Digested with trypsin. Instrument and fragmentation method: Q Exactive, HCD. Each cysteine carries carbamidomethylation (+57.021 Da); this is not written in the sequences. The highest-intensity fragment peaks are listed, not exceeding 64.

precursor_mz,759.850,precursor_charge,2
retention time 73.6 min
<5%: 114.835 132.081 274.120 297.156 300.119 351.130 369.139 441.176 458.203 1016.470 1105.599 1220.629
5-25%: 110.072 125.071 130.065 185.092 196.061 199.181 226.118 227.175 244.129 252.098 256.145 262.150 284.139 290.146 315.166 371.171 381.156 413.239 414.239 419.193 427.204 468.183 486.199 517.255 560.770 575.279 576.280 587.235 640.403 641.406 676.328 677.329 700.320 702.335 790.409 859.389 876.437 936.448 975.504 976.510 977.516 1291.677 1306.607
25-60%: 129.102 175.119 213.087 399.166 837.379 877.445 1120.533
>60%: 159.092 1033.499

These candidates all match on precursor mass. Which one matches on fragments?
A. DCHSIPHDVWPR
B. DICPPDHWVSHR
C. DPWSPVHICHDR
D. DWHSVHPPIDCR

Candidate C. Ion types: b and y; matched: 2 for A, 6 for B, 17 for C and 3 for D.

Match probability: 0.99
Peak identities:
- 110.072: imm H
- 159.092: imm W
- 175.119: y1
- 185.092: a2
- 213.087: b2
- 256.145: internal PW-28
- 274.120: internal WS
- 284.139: internal PW
- 290.146: y2
- 371.171: a3
- 381.156: b3-18
- 399.166: b3
- 419.193: y6(2+)
- 427.204: y3
- 458.203: a4
- 468.183: b4-18
- 486.199: b4
- 517.255: y8(2+)
- 560.770: y9(2+)
- 587.235: y4
- 700.320: y5
- 702.335: y11(2+)
- 837.379: y6
- 936.448: y7
- 1016.470: y8-17
- 1033.499: y8
- 1120.533: y9
- 1306.607: y10